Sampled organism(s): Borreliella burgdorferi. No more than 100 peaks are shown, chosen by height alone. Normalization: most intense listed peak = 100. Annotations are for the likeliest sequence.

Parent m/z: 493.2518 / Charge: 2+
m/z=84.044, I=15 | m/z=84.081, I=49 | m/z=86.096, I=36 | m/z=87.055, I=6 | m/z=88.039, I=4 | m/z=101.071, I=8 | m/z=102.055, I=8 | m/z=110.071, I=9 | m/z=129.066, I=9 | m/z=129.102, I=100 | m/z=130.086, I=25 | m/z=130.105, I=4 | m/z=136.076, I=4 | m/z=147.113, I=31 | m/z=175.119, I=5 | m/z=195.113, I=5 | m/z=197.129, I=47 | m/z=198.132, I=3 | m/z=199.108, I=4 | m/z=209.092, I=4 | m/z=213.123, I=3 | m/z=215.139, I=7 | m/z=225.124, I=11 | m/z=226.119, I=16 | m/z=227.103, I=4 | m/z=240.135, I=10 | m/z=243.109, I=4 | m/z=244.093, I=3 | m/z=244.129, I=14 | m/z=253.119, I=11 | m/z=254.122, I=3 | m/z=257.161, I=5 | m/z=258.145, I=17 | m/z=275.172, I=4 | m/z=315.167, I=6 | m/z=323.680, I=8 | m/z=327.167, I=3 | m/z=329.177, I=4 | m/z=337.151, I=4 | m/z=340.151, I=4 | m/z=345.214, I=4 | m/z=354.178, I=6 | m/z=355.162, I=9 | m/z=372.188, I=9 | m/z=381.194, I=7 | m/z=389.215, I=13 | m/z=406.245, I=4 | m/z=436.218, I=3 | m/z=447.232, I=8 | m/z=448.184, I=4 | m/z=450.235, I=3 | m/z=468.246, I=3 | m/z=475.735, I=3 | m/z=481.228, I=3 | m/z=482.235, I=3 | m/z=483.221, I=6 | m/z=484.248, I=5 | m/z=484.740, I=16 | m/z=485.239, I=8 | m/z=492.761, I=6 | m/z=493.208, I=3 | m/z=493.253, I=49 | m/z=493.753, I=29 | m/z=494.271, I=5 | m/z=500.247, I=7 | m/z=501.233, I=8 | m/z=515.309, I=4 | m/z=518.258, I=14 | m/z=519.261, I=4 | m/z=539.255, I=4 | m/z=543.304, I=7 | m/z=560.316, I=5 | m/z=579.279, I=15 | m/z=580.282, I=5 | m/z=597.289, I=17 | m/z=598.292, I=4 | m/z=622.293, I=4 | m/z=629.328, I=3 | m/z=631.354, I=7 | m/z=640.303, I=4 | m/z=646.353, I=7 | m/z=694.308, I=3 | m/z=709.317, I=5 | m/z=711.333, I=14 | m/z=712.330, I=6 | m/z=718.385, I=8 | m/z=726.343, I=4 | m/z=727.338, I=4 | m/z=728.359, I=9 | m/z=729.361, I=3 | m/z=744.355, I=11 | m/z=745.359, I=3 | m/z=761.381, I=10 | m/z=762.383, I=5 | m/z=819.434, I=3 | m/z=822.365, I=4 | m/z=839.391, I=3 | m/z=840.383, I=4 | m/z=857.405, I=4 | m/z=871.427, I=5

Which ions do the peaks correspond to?
mz,ion
147.113,y_1
275.172,y_2
389.215,y_3
518.258,y_4
646.353,y_5
323.680,y_5^2
761.381,y_6
381.194,y_6^2
225.124,b_2
340.151,b_3
468.246,b_4
597.289,b_5
711.333,b_6
839.391,b_7
129.102,y_1-H2O
130.086,y_1-NH3
257.161,y_2-H2O
258.145,y_2-NH3
372.188,y_3-NH3
500.247,y_4-H2O
501.233,y_4-NH3
629.328,y_5-NH3
315.167,y_5-NH3^2
744.355,y_6-NH3
450.235,b_4-H2O
579.279,b_5-H2O
694.308,b_6-NH3
822.365,b_7-NH3
84.044,a_1
197.129,a_2
484.248,precursor-H2O^2
484.740,precursor-NH3^2
493.253,precursor^2
243.109,NQ internal
244.093,EN internal
244.129,DK internal
84.081,imm. K-NH3
86.096,imm. L/I
87.055,imm. N
88.039,imm. D
101.071,imm. Q
102.055,imm. E
130.105,y_1-H2O iso1
198.132,a_2 iso1
485.239,precursor-NH3^2 iso1
493.753,precursor^2 iso1
519.261,y_4 iso1
580.282,b_5-H2O iso1
598.292,b_5 iso1
712.330,b_6 iso1
745.359,y_6-NH3 iso1
762.383,y_6 iso1

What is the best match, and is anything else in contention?
* [-18.0106]-EIDKENQK (99%)

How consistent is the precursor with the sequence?
Error +1.4 ppm vs. calculated m/z 493.2511.

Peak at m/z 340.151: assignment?
m/z 340.151 = b_3; the first 3 residues (EID), charge 1+.